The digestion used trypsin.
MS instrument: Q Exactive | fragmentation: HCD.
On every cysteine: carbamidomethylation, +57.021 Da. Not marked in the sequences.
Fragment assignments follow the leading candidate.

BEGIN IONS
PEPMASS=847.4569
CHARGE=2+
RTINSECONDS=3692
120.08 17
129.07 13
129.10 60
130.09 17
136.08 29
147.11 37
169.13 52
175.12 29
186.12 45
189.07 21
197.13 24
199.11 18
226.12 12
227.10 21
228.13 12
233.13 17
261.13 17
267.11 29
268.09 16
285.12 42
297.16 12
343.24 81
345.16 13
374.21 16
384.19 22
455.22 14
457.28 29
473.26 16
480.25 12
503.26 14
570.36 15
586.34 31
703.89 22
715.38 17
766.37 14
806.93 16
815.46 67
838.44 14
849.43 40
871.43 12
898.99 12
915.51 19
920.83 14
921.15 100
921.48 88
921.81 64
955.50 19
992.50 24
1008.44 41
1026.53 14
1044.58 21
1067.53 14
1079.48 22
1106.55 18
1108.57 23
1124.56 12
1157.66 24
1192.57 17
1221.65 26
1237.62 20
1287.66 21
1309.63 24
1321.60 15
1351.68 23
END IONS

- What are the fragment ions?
  y1 147.11
y3 343.24
y4 457.28
y5 570.36
y9 1108.57
y10 1221.65
y12²⁺ 703.89
b2 189.07
b4 345.16
b5 473.26
b6 586.34
b7 715.38
b10 1124.56
b12 1351.68
y1-H2O 129.10
y1-NH3 130.09
y7-NH3 815.46
y9-CH4SO 1044.58
y10-CH4SO 1157.66
b10-H2O 1106.55
precursor-H2O²⁺ 838.44
imm Y 136.08

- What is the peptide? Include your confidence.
  MGVGKLEM[Oxidation]YVLNPVK
Certainty: confident, 99%

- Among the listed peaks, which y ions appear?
  y1, y3, y4, y5, y9, y10 and y12.

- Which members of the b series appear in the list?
  b2, b4, b5, b6, b7, b10 and b12.

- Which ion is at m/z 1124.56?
  The peak at m/z 1124.56 belongs to b10, i.e. the first 10 residues (MGVGKLEMYV), charge 1+.

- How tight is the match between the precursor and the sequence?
  The calculated m/z is 847.4544, so the error is +2.9 ppm.